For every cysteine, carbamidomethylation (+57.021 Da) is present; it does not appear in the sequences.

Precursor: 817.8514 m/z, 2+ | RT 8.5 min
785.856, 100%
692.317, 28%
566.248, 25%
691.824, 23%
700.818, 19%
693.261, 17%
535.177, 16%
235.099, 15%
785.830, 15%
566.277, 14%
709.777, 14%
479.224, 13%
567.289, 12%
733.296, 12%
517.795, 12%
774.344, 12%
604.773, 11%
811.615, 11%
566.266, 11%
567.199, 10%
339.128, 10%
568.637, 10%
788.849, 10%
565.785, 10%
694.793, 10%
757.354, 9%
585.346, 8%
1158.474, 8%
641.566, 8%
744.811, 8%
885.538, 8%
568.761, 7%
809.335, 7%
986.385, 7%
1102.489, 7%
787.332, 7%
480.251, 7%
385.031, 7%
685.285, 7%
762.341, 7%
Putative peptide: SM(ox)GENKYCAVM(ox)NAK
ID confidence: 90%
Elemental formula: C65H107N19O24S3; Precursor mass error: -1.0 ppm; Cleavages seen: 6 of 13; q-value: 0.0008; Residues whose order the peaks leave open: G3-N5, K6-C8, A9-V10, M11-A13
Ions assigned: y4 at 479.22, y12^2+ at 700.82, y13^2+ at 774.34, b5 at 535.18, b8 at 986.39, b13^2+ at 744.81, y12-18^2+ at 691.82, y12-17^2+ at 692.32, b7-64 at 762.34, precursor-64^2+ at 785.86, precursor-17^2+ at 809.34

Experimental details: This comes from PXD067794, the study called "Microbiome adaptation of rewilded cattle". This sample is of Bos taurus origin. Recorded for this sample: material: feces; setting: rewilded free-ranging herd, forest and coastal foraging; extract: microbial cell protein, in-gel tryptic digest. Enzyme used for proteolysis: trypsin. Data acquired on timsTOF Pro.